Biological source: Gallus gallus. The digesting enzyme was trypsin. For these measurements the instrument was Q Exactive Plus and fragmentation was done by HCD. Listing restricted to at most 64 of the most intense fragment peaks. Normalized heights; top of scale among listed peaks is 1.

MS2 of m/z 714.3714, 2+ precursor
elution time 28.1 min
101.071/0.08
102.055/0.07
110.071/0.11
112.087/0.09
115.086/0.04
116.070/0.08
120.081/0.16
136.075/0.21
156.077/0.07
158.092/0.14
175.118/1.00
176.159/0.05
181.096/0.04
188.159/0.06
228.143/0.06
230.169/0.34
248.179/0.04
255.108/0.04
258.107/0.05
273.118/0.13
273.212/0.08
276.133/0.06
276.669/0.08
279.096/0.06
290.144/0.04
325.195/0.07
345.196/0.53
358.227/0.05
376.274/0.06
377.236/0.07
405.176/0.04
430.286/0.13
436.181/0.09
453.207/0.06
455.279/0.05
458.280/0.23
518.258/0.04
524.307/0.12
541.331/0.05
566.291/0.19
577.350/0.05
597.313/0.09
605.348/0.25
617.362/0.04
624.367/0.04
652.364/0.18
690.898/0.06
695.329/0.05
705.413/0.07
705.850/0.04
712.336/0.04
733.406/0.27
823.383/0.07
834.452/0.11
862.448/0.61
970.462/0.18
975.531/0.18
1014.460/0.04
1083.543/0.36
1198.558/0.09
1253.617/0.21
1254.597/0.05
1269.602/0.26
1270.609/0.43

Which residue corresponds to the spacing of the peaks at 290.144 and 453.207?
They sit 163.063 apart, and that matches tyrosine (Y) (residue mass 163.063).

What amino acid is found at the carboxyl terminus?
Arginine, R.

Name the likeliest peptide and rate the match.
(tmt)-DIFQEIYDR
Probability: 0.99

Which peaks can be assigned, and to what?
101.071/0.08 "Q immonium"
102.055/0.07 "E immonium"
110.071/0.11 "?"
112.087/0.09 "R-NH3 immonium"
115.086/0.04 "?"
116.070/0.08 "?"
120.081/0.16 "F immonium"
136.075/0.21 "Y immonium"
156.077/0.07 "?"
158.092/0.14 "y1-NH3"
175.118/1.00 "y1"
176.159/0.05 "?"
181.096/0.04 "?"
188.159/0.06 "?"
228.143/0.06 "?"
230.169/0.34 "cleaved tag"
248.179/0.04 "?"
255.108/0.04 "?"
258.107/0.05 "internal QE"
273.118/0.13 "y2-NH3"
273.212/0.08 "?"
276.133/0.06 "internal FQ"
276.669/0.08 "?"
279.096/0.06 "internal YD"
290.144/0.04 "y2"
325.195/0.07 "?"
345.196/0.53 "b1"
358.227/0.05 "?"
376.274/0.06 "?"
377.236/0.07 "?"
405.176/0.04 "internal FQE"
430.286/0.13 "a2"
436.181/0.09 "y3-NH3"
453.207/0.06 "y3"
455.279/0.05 "?"
458.280/0.23 "b2"
518.258/0.04 "internal IFQE"
524.307/0.12 "?"
541.331/0.05 "?"
566.291/0.19 "y4"
577.350/0.05 "a3"
597.313/0.09 "?"
605.348/0.25 "b3"
617.362/0.04 "?"
624.367/0.04 "?"
652.364/0.18 "?"
690.898/0.06 "?"
695.329/0.05 "y5"
705.413/0.07 "a4"
705.850/0.04 "parent-NH3^2"
712.336/0.04 "?"
733.406/0.27 "b4"
823.383/0.07 "?"
834.452/0.11 "a5"
862.448/0.61 "b5"
970.462/0.18 "y7"
975.531/0.18 "b6"
1014.460/0.04 "?"
1083.543/0.36 "y8"
1198.558/0.09 "?"
1253.617/0.21 "b8"
1254.597/0.05 "?"
1269.602/0.26 "?"
1270.609/0.43 "?"
Further peaks fit a co-eluting peptide: (tmt)-FFQPTEM(ox)SSQDFFQR, charge 3, m/z 714.01; its peaks: b2 524.307, y4 597.313, b3 652.364, y5 712.336, y8 1014.460